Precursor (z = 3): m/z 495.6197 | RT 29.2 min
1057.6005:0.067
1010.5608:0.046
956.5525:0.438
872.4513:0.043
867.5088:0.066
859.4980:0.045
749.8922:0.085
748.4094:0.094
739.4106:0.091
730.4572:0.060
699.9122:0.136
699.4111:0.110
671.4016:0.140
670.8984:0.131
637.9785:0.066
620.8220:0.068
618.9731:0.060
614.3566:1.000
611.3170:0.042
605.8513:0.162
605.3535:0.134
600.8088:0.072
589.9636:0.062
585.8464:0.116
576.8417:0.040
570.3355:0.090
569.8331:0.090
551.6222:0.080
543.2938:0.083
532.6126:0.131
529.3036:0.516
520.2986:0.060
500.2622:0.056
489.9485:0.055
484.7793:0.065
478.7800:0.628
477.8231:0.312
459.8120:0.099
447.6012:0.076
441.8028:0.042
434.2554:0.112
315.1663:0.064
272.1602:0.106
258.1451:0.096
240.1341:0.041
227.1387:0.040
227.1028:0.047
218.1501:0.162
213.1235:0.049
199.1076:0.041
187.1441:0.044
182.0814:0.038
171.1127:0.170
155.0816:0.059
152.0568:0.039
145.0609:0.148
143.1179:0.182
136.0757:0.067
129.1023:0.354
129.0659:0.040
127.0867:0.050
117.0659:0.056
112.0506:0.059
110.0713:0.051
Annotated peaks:
* 117.0659 = a(2)
* 143.1179 = internal GL-CO
* 145.0609 = b(2)
* 171.1127 = internal GL
* 199.1076 = internal TP
* 218.1501 = y(2)
* 227.1028 = internal PE
* 240.1341 = b(3)-H2O
* 258.1451 = b(3)
* 272.1602 = internal GLT
* 315.1663 = b(4)
* 447.6012 = y(12)³⁺
* 478.7800 = y(8)²⁺
* 489.9485 = parent-NH3³⁺
* 520.2986 = y(9)-H2O²⁺
* 529.3036 = b(6)
* 576.8417 = y(10)-H2O²⁺
* 585.8464 = y(10)²⁺
* 605.3535 = y(11)-H2O²⁺
* 605.8513 = y(11)-H2O²⁺ M+1
* 611.3170 = internal PEQKQ
* 614.3566 = y(11)²⁺
* 670.8984 = y(12)²⁺
* 671.4016 = y(12)²⁺ M+1
* 699.4111 = y(13)²⁺
* 699.9122 = y(13)²⁺ M+1
* 730.4572 = y(6)
* 739.4106 = internal PEQKQK
* 859.4980 = y(7)
* 956.5525 = y(8)
* 1057.6005 = y(9)
Proposed peptide: SGLGLTPEQKQKKA [firm, 99%]
PTMs: none
Elemental formula: C64H113N19O21
Calculated mass: 1483.8358 Da
Bonds covered: 9 of 13
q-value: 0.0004
Taxon: Homo sapiens
Order not shown by the fragments: Q9-K12, K13-A14

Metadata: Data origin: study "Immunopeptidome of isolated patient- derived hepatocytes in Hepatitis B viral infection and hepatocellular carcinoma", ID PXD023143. The biological material was derived from Homo sapiens. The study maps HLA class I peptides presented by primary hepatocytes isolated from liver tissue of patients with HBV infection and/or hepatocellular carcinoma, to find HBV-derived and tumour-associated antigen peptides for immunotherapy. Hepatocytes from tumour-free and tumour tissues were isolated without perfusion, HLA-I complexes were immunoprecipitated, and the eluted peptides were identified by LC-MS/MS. Conditions of this sample: extract: HLA-I bound peptides (immunoprecipitation). Prep note: protease digestion skipped. For these measurements the instrument was Orbitrap Fusion Lumos and fragmentation was done by HCD.